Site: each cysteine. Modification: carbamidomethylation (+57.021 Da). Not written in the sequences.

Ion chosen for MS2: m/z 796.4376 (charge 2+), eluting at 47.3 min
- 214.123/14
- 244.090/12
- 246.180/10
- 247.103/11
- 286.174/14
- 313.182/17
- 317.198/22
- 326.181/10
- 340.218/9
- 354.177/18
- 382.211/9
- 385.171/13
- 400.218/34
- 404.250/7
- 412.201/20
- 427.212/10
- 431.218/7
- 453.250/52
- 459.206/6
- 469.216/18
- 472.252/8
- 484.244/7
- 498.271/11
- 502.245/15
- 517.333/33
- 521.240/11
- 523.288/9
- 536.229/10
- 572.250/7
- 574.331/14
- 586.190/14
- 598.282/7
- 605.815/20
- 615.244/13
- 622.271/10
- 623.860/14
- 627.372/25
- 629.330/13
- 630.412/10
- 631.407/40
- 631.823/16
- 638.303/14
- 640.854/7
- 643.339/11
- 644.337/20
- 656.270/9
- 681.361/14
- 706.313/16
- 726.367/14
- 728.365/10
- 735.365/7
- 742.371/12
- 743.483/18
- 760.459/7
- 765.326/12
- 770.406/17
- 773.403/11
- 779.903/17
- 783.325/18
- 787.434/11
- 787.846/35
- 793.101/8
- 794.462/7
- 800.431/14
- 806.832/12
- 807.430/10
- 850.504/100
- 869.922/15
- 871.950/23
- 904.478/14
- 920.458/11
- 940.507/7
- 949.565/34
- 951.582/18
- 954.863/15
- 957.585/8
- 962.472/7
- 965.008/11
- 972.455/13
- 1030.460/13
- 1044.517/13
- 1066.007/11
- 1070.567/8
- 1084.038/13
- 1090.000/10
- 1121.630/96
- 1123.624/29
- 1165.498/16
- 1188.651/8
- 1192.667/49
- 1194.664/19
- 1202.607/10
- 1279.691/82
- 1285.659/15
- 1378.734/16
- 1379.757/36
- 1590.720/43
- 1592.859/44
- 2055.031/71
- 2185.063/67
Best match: NVVSAGDVGYLISGIK
Confidence: 0.99
Close rivals: none
Mods: none | Theoretical neutral mass: 1590.8617 Da | Protein: Elongation factor 4 (lepA, A5FLU8) | Location: 247-262 | Precursor neutral mass: 1590.861 Da
Peak assignments:
mz,ion
244.090,int AGD
286.174,int VVS
313.182,b3
382.211,b4-H2O
400.218,b4
404.250,y4
453.250,b5-H2O
517.333,y5
630.412,y6
631.823,y13-NH3++
681.361,y14-NH3++
742.371,b8
787.434,p-H2O++
850.504,y8
949.565,y9
962.472,b10
1121.630,y11
1192.667,y12
1279.691,y13
1378.734,y14

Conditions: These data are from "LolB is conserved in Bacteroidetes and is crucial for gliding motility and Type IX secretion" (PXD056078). The sample is from Flavobacterium johnsoniae. For digestion, trypsin was used. Measurements were performed with timsTOF Pro as the instrument.